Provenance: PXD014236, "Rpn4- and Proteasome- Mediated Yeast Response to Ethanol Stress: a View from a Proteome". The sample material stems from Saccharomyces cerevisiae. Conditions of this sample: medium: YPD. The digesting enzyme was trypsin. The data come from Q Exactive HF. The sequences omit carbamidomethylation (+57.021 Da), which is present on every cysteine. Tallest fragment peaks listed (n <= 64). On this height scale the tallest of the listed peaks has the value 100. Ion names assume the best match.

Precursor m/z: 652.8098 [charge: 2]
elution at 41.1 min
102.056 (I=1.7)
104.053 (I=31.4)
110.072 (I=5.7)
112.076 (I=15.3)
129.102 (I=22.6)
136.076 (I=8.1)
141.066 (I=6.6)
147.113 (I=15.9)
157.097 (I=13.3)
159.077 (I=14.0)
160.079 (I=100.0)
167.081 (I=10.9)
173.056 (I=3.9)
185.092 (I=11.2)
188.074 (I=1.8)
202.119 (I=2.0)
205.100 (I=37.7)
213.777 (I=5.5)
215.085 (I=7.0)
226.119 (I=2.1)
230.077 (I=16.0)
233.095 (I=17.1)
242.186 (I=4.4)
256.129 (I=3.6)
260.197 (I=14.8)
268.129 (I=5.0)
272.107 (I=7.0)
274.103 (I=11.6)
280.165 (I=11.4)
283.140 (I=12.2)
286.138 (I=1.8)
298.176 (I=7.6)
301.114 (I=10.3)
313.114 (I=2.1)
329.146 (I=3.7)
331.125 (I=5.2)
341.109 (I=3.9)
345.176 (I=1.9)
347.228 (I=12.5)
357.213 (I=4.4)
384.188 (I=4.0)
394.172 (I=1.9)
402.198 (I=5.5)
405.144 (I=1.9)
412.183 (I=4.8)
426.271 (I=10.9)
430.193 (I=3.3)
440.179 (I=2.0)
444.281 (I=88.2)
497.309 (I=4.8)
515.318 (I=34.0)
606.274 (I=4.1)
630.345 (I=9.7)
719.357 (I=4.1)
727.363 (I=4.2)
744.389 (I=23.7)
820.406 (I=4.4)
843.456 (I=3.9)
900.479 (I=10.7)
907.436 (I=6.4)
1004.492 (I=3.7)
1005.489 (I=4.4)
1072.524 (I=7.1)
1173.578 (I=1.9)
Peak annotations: 147.113: y(1) +K | 260.197: y(2) +L | 347.228: y(3) +S | 444.281: y(4) +P | 515.318: y(5) +A | 630.345: y(6) +D | 744.389: y(7) +N | 843.456: y(8) +V | 900.479: y(9) +G | 1072.524: y(11) +GD | 1173.578: y(12) +T | 233.095: b(2) +MT | 405.144: b(4) +GD | 129.102: y(1)-18 | 242.186: y(2)-18 | 426.271: y(4)-18 | 497.309: y(5)-18 | 727.363: y(7)-17 | 215.085: b(2)-18 | 272.107: b(3)-18 | 205.100: a(2) | 141.066: internal TG-18 | 157.097: internal GV | 159.077: internal TG | 167.081: internal PS-18 | 173.056: internal GD | 185.092: internal PS | 230.077: internal ND | 256.129: internal APS | 274.103: internal TGD | 280.165: internal PSL-18 | 298.176: internal PSL | 301.114: internal NDA | 329.146: internal VND | 331.125: internal TGDG | 104.053: imm M
Assignment: MTGDGVNDAPSLK
Match probability: 99%
Monoisotopic mass: 1303.6078 Da
Precursor error: -2.1 ppm
Backbone bonds with an ion: 11 of 12
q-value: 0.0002
Precursor neutral mass: 1303.605 Da